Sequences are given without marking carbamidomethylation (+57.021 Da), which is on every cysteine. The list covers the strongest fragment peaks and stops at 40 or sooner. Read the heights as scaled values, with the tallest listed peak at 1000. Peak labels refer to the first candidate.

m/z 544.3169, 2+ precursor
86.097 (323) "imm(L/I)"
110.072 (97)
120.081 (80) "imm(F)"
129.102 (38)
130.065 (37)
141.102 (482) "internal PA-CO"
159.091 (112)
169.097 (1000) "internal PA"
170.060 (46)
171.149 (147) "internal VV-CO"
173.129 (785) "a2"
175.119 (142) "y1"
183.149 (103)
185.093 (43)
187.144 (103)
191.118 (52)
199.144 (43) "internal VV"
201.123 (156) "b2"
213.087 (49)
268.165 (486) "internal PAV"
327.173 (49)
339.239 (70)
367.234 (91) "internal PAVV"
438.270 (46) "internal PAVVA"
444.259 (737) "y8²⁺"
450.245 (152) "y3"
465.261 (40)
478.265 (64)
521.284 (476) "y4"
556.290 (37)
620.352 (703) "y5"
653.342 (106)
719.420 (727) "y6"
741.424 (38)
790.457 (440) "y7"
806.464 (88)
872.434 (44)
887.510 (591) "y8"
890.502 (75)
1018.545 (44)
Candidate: SIPAVVAFQR, probability 99%
Modifications: none | Mass error: +0.6 ppm | Cleavages seen: 7 of 9 | Order not shown by the fragments: S1-I2, F8-Q9

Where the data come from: The analysed material came from Methylocystis hydrogenophila. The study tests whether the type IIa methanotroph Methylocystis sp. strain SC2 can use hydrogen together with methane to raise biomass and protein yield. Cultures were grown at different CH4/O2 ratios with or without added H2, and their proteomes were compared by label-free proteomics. Proteolysis was carried out with trypsin. Acquired on Q Exactive.